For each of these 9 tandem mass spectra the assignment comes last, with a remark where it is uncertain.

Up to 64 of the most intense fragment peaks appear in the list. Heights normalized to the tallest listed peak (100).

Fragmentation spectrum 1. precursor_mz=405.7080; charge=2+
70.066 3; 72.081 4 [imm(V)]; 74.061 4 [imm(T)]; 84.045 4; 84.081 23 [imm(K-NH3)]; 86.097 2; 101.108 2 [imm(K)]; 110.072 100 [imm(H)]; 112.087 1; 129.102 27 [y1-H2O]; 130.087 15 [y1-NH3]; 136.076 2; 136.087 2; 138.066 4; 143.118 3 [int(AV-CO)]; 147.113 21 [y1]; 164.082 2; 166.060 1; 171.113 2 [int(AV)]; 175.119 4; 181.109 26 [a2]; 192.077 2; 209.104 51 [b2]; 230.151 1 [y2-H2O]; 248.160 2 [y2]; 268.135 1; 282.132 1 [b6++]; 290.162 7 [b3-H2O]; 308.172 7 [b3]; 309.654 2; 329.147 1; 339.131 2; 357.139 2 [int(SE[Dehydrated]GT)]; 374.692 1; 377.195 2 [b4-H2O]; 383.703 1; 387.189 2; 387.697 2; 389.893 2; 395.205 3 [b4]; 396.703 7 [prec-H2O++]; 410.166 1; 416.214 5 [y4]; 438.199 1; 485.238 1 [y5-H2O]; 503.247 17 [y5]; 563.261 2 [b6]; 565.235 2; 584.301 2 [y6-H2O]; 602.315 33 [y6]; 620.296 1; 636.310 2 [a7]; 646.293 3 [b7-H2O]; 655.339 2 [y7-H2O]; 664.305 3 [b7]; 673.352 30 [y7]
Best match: HAVSE[Dehydrated]GTK
How sure: 75%
Alternative assignments: HAVSEGT[Dehydrated]K (prob. 10%); anything else (prob. 15%)
Same sequence; the site is what is uncertain.
Measured neutral mass: 809.401 Da

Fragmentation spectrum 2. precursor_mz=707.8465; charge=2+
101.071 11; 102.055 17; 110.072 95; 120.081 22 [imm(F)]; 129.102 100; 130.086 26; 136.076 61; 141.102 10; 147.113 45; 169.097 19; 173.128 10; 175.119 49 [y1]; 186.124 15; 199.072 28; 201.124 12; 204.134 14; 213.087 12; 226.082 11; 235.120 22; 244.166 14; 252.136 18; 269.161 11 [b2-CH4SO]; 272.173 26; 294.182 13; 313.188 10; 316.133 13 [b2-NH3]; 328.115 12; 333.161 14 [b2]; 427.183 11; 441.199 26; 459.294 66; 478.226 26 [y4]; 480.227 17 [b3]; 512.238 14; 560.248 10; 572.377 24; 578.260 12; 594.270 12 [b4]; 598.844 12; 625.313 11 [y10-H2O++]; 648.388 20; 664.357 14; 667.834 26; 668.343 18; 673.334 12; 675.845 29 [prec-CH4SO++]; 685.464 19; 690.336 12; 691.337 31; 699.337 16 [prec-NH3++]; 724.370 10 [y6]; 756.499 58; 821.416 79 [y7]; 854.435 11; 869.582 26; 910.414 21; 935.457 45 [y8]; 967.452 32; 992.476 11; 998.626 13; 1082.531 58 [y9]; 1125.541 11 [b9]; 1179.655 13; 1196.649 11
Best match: M[Oxidation]K[Carbamidomethyl]FNPFVTSDR
How sure: 50%
Alternative assignments: [Carbamidomethyl]-M[Oxidation]KFNPFVTSDR (prob. 25%); anything else (prob. 25%)
Same sequence; the site is what is uncertain.
Measured neutral mass: 1413.678 Da

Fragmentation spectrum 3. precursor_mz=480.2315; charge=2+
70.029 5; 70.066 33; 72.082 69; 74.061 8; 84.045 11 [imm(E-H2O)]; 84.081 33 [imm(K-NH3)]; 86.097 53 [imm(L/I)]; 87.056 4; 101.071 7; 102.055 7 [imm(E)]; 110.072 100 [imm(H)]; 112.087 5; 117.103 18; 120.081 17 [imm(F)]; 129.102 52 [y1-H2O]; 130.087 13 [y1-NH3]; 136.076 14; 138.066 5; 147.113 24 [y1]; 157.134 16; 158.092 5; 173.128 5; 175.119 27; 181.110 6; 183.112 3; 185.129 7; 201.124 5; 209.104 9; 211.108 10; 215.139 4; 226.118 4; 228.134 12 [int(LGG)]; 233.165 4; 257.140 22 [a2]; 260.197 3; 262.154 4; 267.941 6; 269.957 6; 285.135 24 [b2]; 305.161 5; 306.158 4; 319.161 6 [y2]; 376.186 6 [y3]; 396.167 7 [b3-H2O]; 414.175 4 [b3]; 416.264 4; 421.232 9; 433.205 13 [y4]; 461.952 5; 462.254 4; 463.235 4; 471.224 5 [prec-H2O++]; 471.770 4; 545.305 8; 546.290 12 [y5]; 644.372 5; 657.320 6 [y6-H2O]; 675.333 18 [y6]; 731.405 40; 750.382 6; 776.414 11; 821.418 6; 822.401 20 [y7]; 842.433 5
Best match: HFELGGD[Carbamidomethyl]K
How sure: 90%
Explained intensity: 53%
Measured neutral mass: 958.448 Da
Order taken from the database: none

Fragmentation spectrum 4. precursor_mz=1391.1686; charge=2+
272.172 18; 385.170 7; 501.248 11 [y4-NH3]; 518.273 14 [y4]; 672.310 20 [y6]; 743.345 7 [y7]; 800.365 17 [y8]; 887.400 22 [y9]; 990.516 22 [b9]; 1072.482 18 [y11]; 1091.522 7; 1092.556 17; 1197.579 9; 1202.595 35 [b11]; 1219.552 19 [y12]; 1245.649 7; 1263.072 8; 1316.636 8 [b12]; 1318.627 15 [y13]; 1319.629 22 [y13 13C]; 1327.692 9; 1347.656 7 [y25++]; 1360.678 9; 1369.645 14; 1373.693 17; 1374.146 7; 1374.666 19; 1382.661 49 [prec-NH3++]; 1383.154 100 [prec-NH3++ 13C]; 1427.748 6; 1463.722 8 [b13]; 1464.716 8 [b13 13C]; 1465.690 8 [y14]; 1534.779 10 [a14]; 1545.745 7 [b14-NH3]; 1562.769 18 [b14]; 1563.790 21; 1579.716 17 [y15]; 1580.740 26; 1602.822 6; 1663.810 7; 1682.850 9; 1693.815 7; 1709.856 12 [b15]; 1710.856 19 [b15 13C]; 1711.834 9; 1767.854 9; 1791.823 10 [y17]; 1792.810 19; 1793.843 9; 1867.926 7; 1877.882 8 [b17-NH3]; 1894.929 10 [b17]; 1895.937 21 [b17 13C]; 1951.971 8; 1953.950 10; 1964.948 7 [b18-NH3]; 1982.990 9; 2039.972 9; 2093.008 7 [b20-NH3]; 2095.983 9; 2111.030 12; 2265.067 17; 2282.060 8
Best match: SGPFGQIFRPDNFVFGQSGAGN[Ammonia-loss]NWAK
How sure: 30%
Alternative assignments: SGPFGQIFRPDNFVFGQSGAGNN[Ammonia-loss]WAK (prob. 10%); anything else (prob. 60%)
Same sequence; the site is what is uncertain.
Measured neutral mass: 2780.323 Da

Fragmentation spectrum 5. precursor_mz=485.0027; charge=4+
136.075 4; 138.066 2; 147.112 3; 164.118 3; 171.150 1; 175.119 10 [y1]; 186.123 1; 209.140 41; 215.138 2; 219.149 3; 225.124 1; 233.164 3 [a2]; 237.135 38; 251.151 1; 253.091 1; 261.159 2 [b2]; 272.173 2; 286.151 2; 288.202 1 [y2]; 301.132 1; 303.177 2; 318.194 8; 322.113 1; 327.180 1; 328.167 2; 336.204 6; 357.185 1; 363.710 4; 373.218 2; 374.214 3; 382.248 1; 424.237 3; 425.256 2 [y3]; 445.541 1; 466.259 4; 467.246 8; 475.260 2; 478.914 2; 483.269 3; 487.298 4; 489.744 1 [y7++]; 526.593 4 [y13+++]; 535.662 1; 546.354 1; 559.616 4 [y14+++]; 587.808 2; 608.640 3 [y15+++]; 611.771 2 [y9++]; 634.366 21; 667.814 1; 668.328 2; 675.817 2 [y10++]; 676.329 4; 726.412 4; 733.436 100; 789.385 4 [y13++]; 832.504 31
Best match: IFVGGIKEDTEEH[Carbamidomethyl]HLR
How sure: 15%
Alternative assignments: IFVGGIKEDTE[Carbamidomethyl]EHHLR (prob. 5%); LFVGGIKEDTE[Carbamidomethyl]EHHLR (prob. 5%); IFVGGIKEDTEE[Carbamidomethyl]HHLR (prob. 5%); anything else (prob. 70%)
Measured neutral mass: 1935.982 Da

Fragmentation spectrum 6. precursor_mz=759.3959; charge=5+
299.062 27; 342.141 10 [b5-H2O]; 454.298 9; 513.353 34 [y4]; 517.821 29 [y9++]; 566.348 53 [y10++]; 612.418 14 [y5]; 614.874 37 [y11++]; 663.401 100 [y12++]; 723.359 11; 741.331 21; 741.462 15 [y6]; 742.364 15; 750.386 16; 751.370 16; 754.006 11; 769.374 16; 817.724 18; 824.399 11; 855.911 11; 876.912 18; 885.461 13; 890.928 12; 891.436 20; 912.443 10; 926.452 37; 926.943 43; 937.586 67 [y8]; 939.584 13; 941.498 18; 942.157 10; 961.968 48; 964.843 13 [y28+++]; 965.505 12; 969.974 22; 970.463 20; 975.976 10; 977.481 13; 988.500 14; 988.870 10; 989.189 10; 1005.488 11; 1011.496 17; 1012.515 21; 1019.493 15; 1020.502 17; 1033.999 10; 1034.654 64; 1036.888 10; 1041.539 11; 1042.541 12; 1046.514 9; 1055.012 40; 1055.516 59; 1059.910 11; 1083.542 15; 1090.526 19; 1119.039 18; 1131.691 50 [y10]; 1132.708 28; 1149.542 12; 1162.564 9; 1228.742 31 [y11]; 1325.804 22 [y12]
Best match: GSSGASVAAAAAAAVAVVESMVTATEVAPPPPPVEVPIRK + a calcium ion in place of two protons (+37.947 Da) (site open)
How sure: 40%
Alternative assignments: anything else (prob. 60%)
Measured neutral mass: 3791.943 Da

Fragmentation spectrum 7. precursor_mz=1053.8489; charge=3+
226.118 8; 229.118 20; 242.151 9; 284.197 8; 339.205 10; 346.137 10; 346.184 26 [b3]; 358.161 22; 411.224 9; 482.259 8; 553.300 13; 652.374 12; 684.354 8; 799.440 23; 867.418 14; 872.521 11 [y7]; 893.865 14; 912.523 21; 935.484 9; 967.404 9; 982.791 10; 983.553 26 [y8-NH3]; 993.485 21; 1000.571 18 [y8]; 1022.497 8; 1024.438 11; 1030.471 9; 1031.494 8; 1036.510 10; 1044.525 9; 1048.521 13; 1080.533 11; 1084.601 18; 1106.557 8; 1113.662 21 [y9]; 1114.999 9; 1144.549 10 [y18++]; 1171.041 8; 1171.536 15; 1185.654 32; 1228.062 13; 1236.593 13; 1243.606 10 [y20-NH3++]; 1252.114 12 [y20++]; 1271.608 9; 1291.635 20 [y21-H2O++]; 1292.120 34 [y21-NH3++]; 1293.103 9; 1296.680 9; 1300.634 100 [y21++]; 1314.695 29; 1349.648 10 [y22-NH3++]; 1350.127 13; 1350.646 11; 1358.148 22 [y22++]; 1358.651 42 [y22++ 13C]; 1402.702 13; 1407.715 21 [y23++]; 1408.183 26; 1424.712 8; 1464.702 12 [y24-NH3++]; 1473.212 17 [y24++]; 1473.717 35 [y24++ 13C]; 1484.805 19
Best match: TLMVDPSQEVQENYNFLLQLQEELLK plus a calcium ion in place of two protons (+37.947 Da), site not determined
How sure: 40%
Alternative assignments: anything else (prob. 60%)
Measured neutral mass: 3158.525 Da

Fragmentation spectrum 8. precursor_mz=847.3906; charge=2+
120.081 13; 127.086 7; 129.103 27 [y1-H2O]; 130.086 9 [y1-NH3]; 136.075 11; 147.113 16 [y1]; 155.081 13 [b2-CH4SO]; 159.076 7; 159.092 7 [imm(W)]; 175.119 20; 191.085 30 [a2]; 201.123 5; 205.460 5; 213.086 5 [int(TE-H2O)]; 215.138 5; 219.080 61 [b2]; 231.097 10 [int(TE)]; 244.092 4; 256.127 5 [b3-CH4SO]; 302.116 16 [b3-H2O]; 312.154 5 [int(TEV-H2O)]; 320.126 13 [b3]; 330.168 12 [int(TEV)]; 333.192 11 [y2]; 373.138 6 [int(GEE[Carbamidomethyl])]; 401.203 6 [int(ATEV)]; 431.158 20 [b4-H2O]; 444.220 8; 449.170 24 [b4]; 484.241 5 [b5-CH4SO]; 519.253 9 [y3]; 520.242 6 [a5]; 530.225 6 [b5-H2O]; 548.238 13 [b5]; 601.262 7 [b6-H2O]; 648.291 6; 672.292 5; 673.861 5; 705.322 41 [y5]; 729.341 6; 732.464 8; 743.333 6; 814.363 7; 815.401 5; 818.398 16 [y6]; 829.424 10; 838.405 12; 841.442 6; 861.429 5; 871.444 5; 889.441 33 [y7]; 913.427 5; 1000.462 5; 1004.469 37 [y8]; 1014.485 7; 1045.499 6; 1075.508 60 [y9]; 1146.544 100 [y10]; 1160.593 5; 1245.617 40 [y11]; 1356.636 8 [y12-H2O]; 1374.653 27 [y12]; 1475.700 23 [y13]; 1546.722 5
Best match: M[Oxidation]ATEVAADALGEE[Carbamidomethyl]WK
How sure: 60%
Alternative assignments: M[Oxidation]ATEVAADALGE[Carbamidomethyl]EWK (prob. 15%); anything else (prob. 25%)
Same sequence; the site is what is uncertain.
Measured neutral mass: 1692.767 Da

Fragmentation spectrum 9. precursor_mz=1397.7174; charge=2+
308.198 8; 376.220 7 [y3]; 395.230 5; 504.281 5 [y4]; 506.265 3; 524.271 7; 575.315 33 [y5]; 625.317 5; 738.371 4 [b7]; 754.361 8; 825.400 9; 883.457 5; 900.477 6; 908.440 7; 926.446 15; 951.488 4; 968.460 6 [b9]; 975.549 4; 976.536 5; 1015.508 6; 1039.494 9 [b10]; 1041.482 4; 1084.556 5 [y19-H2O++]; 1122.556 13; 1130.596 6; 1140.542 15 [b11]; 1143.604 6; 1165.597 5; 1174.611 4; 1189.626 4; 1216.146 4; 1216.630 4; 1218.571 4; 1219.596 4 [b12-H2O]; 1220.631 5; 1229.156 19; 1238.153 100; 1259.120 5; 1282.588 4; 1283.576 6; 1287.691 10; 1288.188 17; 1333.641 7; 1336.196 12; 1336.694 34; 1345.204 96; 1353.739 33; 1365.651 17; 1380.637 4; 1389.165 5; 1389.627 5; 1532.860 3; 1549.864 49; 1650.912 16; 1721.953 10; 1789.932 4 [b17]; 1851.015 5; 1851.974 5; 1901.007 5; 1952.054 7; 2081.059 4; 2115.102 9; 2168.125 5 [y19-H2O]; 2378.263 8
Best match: DVPPLSETEATPVPIKDME[Carbamidomethyl]IAQTQK
How sure: 20%
Alternative assignments: DVPPLSETEATPVPIKDM[Carbamidomethyl]EIAQTQK (prob. 15%); anything else (prob. 65%)
Same sequence; the site is what is uncertain.
Measured neutral mass: 2793.420 Da

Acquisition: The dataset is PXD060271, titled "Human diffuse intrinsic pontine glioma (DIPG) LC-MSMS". Sampled organism(s): Homo sapiens. For digestion, trypsin was used. The instrument in this experiment was Q Exactive HF; ions were fragmented by HCD.